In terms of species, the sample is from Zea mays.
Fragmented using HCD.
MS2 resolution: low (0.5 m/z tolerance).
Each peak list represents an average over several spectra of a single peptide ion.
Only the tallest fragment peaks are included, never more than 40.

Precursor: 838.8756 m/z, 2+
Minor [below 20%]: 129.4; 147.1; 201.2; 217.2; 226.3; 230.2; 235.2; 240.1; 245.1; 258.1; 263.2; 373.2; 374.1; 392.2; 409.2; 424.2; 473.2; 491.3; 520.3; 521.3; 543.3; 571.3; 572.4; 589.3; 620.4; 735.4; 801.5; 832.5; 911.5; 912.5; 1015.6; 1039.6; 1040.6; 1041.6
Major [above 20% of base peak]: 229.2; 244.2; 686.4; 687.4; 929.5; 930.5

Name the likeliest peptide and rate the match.
VEFDEQPPDNFDPK, confident

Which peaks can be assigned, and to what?
147.1 = y1; 201.2 = a2; 226.3 = y2-H2O; 229.2 = b2; 244.2 = y2; 473.2 = b4-H2O; 491.3 = b4; 620.4 = y5 or b5; 735.4 = y6; 832.5 = y7; 911.5 = y8-H2O; 929.5 = y8; 930.5 = y8 iso1; 1040.6 = y9-NH3 or b9-NH3

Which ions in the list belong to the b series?
b2 and b4.

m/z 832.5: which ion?
That peak, m/z 832.5, is y7: the last 7 residues (PDNFDPK), charge 1+.